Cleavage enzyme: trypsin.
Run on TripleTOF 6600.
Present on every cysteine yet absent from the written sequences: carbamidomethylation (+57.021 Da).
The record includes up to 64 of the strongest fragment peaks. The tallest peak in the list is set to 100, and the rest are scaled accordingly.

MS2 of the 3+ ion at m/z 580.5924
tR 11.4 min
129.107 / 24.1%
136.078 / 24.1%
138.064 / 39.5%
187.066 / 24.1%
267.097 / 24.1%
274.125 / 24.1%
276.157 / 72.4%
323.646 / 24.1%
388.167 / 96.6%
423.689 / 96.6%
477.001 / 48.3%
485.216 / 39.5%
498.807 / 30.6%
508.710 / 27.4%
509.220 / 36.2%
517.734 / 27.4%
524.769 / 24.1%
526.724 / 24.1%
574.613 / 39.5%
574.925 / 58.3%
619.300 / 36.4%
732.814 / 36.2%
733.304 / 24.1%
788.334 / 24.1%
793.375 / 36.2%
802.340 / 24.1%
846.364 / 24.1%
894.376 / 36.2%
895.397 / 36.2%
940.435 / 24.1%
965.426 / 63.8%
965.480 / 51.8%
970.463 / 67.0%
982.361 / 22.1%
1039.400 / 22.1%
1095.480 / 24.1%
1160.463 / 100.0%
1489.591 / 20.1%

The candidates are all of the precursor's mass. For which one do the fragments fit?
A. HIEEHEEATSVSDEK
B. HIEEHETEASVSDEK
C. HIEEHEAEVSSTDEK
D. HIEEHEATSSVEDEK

D = HIEEHEATSSVEDEK. Ion matches (b and y): 7 for A, 7 for B, 10 for C and 13 for D.

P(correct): 99%
Interpreted peaks: 276.157 y2; 323.646 b5^2; 388.167 b6^2; 423.689 b7^2; 508.710 b9-H2O^2; 509.220 b4; 517.734 b9^2; 574.613 p-H2O^3; 574.925 p-NH3^3; 619.300 y5; 732.814 b13^2; 733.304 b13^2 13C; 788.334 b14-H2O^2; 793.375 y7; 846.364 b7; 894.376 y8; 965.426 y9; 1489.591 y13